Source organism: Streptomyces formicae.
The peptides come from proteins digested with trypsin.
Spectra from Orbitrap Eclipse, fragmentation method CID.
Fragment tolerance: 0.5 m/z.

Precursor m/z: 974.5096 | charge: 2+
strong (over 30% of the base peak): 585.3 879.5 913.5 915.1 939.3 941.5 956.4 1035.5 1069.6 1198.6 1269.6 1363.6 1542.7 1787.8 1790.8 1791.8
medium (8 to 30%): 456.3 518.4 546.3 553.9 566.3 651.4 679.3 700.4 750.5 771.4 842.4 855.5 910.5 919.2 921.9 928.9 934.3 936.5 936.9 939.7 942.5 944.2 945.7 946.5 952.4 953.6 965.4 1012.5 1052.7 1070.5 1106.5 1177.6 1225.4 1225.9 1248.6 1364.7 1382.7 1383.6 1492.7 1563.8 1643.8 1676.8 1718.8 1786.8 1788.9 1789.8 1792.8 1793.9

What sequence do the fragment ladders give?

The precursor appears at m/z 974.5096 with charge 2+; its neutral mass is 1947.005 Da.

y-ion series, C-terminus onward, starting at 19.018 (water plus a proton):
y ion 456.3: +437.3 = a gap of unknown composition
y ion 585.3: +129.0 = E
y ion 700.4: +115.1 = D
y ion 771.4: +71.0 = A
y ion 842.4: +71.0 = A
y ion 913.5: +71.1 = A
y ion 1012.5: +99.0 = V
y ion 1069.6: +57.1 = G
y ion 1198.6: +129.0 = E
y ion 1269.6: +71.0 = A
y ion 1382.7: +113.1 = L/I
y ion 1542.7: +160.0 = C(+57.02)
The gap from the last y ion to the whole peptide (MH+) is 405.3, which corresponds to T with the terminal +304.21

Here is the b series, read from the N-terminus and starting from a proton (1.007):
b2 566.3: +565.3 = perhaps C(+57.02) + T, or F + N, or M(+15.99) + N, after taking off the terminal +304.21 (order unknown)
b3 679.3: +113.0 = L/I
b4 750.5: +71.2 = A
b5 879.5: +129.0 = E
b6 936.5: +57.0 = G
b7 1035.5: +99.0 = V
b8 1106.5: +71.0 = A
b9 1177.6: +71.1 = A
b10 1248.6: +71.0 = A
b11 1363.6: +115.0 = D
b12 1492.7: +129.1 = E
b13 1563.8: +71.1 = A
b14 1676.8: +113.0 = L/I
From: last b ion; to: whole peptide (MH+ - H2O); difference: 253.2 = perhaps P + R (order unknown)

These steps get as far as (+304.21)-TC(+57.02)LAEGVAAADEAL(253.2 Da), leaving the gaps open. L = Leu or Ile.

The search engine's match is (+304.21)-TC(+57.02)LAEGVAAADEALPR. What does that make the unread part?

- PR: calculated 253.154, observed 253.2
Peptide mass: 1947.006 Da (calculated).

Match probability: 99%
Annotation:
* 456.3 = y4
* 566.3 = b2
* 585.3 = y5
* 651.4 = a3
* 679.3 = b3
* 700.4 = y6
* 750.5 = b4
* 771.4 = y7
* 842.4 = y8
* 879.5 = b5
* 913.5 = y9
* 936.5 = b6
* 965.4 = p-H2O²⁺
* 1012.5 = y10
* 1035.5 = b7
* 1069.6 = y11
* 1070.5 = y11 M+1
* 1106.5 = b8
* 1177.6 = b9
* 1198.6 = y12
* 1248.6 = b10
* 1269.6 = y13
* 1363.6 = b11
* 1382.7 = y14
* 1383.6 = y14 M+1
* 1492.7 = b12
* 1542.7 = y15
* 1563.8 = b13
* 1676.8 = b14